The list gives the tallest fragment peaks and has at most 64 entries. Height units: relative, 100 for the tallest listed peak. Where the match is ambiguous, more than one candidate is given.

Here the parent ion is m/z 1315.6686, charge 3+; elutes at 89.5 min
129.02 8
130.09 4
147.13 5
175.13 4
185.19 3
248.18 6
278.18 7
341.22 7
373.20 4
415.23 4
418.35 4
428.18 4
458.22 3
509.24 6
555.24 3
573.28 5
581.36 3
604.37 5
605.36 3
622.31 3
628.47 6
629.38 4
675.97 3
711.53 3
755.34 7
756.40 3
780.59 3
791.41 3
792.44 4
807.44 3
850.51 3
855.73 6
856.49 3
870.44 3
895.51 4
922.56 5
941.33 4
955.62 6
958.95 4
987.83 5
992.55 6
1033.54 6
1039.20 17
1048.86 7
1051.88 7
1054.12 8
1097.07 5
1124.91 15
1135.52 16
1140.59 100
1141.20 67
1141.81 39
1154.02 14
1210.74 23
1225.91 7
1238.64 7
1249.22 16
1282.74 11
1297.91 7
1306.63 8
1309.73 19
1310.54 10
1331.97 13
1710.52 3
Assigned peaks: 129.02 y1-H2O, 147.13 y1, 248.18 y2, 373.20 b4, 418.35 y4, 458.22 a5, 555.24 b6-H2O, 573.28 b6, 581.36 y5, 711.53 b14^2, 755.34 y7, 756.40 y7 13C, 780.59 y22^3, 870.44 y8, 895.51 b9-H2O, 941.33 y27^3, 992.55 b10-H2O, 1054.12 y30^3, 1124.91 y32^3, 1154.02 y33^3, 1210.74 y35^3, 1225.91 b24^2, 1282.74 y12, 1297.91 y25^2, 1309.73 precursor-H2O^3, 1331.97 b26^2
Best candidate: SIDGLSPDKPLNLALAPCNSTGREPDLSVLDSSYGITK as its M+1 isotope (30%); else SIDGLSPDKPLN(deam)LALAPCNSTGREPDLSVLDSSYGITK (30%); else SIDGLSPDKPLNLALAPCN(deam)STGREPDLSVLDSSYGITK (15%); else other (25%)
Neutral mass: 3943.984 Da (M+1 peak)

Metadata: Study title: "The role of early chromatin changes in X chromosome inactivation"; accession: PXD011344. Organism of origin: Mus musculus. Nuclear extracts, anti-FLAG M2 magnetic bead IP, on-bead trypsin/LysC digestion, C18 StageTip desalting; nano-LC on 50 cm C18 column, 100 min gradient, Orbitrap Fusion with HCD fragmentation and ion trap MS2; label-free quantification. Experimental condition: strain: TX1072 female embryonic stem cell line or derived clone; material: embryonic stem cell nuclear extract; extract: anti-FLAG immunoprecipitation, on-bead digest. Enzyme used for proteolysis: trypsin. Mass spectrometer: Orbitrap Fusion. Fragmentation method: HCD. Fragment tolerance: 0.5 m/z.